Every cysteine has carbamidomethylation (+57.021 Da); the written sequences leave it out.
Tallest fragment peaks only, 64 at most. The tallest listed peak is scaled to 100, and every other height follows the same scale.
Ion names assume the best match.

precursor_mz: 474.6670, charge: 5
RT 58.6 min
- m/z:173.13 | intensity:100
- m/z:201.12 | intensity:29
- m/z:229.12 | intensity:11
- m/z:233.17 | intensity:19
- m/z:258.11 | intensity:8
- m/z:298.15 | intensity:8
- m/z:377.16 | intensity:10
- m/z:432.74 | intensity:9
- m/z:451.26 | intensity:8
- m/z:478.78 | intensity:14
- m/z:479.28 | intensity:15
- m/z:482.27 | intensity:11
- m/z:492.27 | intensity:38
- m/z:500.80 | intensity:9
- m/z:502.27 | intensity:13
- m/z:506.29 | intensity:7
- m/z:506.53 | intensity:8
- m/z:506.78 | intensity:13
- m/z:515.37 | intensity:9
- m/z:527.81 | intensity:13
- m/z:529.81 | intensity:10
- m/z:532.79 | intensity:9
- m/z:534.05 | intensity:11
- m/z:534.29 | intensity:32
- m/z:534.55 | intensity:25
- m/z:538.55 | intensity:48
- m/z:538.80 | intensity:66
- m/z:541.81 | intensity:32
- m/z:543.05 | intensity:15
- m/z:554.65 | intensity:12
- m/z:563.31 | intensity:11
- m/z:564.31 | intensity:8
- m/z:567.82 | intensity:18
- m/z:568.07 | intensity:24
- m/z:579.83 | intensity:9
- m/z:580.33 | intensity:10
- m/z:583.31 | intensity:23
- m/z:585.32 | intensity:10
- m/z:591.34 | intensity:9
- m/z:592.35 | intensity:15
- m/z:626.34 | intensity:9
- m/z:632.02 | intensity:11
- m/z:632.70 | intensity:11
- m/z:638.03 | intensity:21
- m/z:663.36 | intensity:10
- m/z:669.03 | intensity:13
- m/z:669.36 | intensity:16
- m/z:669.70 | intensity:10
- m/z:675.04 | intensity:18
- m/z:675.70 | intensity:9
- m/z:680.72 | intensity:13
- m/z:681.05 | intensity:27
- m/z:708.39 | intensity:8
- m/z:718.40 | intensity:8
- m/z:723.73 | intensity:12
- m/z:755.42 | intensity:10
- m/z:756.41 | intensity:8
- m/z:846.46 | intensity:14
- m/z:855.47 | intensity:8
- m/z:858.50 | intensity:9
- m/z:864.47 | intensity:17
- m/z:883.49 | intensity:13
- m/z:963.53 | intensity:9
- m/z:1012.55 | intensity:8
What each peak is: 173.13 is a_2 | 492.27 is y_7-NH3++ | 201.12 is b_2 | 681.05 is y_16+++ 13C | 638.03 is y_15+++ | 864.47 is b_7 | 592.35 is y_14+++ | 846.46 is b_7-H2O | 680.72 is y_16+++ | 554.65 is y_13+++ | 723.73 is y_17+++ | 580.33 is y_4-H2O | 500.80 is y_7++ | 432.74 is b_7++ | 591.34 is b_15+++ | 579.83 is y_9++ | 532.79 is b_9++ | 451.26 is y_6++
Candidate sequences:
#1 TVEQHLRLSFGTVFRHWKK (confidence 99%)
PTMs: none; Monoisotopic mass: 2368.2917 Da; Bond coverage: 11 of 18; Taxon: Homo sapiens; Measured neutral mass: 2368.299 Da

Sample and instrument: Organism(s): Homo sapiens. Experimental condition: strain: U2OS; treatment: hydroxyurea; time: 2 h; extract: His10-SUMO-2 conjugate purification (denaturing). Proteolysis was carried out with trypsin. Peptide fragmentation: HCD.